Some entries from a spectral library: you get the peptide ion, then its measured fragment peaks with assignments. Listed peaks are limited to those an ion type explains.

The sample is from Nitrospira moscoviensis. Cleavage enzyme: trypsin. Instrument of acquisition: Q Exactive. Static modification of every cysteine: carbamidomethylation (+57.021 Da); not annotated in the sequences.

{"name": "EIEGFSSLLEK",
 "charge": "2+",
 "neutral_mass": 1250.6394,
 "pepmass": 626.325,
 "mzs": [102.055, 120.080, 129.102, 130.086, 147.112, 215.138, 225.122, 243.133, 258.144, 276.157, 288.155, 354.164, 389.238, 589.354, 676.384],
 "intensities": [50, 43, 30, 16, 26, 100, 23, 19, 18, 18, 7, 8, 16, 12, 25],
 "ann": ["a1", "imm. F", "y1-H2O", "y1-NH3", "y1", "a2", "b2-H2O", "b2", "y2-H2O", "y2", "int. SSL", "b3-H2O", "y3", "y5", "y6"]}
Estimated confidence: high

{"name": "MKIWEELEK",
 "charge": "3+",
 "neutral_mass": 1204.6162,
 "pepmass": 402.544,
 "mzs": [84.045, 84.081, 86.097, 101.107, 102.055, 104.053, 129.102, 130.086, 147.112, 159.091, 258.144, 276.154, 373.225, 389.237, 500.267, 518.274, 833.393],
 "intensities": [29, 79, 81, 7, 39, 53, 100, 32, 37, 27, 27, 20, 7, 12, 11, 13, 11],
 "ann": ["imm. E-H2O", "imm. K-NH3", "imm. L/I", "imm. K", "imm. E", "imm. M", "y1-H2O", "y1-NH3", "y1", "imm. W", "y2-H2O", "y2", "b3", "y3", "y4-H2O", "y4", "y6"]}
Estimated confidence: high